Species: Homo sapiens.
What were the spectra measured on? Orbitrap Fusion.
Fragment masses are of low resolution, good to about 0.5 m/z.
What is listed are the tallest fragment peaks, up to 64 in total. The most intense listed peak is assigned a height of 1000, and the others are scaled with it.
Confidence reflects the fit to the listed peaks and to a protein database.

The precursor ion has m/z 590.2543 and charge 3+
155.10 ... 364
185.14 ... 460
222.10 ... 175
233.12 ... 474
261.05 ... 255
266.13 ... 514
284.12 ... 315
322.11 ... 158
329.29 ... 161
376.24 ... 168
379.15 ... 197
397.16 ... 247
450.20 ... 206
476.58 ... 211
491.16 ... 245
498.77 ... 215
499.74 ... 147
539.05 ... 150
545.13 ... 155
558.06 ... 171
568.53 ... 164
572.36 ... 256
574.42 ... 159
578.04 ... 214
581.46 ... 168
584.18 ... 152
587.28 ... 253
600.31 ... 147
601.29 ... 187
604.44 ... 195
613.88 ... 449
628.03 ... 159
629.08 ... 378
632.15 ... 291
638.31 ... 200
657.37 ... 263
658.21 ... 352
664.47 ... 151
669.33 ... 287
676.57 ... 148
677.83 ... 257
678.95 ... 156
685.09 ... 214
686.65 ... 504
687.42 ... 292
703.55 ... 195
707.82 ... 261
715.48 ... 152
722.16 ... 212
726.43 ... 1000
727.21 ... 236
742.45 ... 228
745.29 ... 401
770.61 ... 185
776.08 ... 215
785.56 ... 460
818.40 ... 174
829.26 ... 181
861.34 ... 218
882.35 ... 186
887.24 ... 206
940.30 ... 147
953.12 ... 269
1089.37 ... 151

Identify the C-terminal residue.
Lysine (K).

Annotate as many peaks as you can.
  155.10 y1 +K(+8.01)
  284.12 y2 +E
  658.21 y5 +NME
  745.29 y6 +S
  882.35 y7 +H
  638.31 y10 2+ +YDD
  686.65 y11 2+ +P
  397.16 b3 +K(+8.01)ME
  657.37 b5 +PY
  329.29 b5 2+
  887.24 b7 +DD
  266.13 y2-H2O
  379.15 b3-H2O
  584.18 prec-H2O 3+

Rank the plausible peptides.
K(+8.01)MEPYDDHSNMEEK(+8.01)
Estimated confidence: 99%

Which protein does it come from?
HAUS augmin-like complex subunit 6 (HAUS6, Q7Z4H7), residues 217 to 230.

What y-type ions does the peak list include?
y1, y2, y5, y6, y7, y10 and y11.

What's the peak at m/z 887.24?
The ion b7 accounts for m/z 887.24: the first 7 residues (KMEPYDD), charge 1+.

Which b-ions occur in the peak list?
b3, b5 and b7.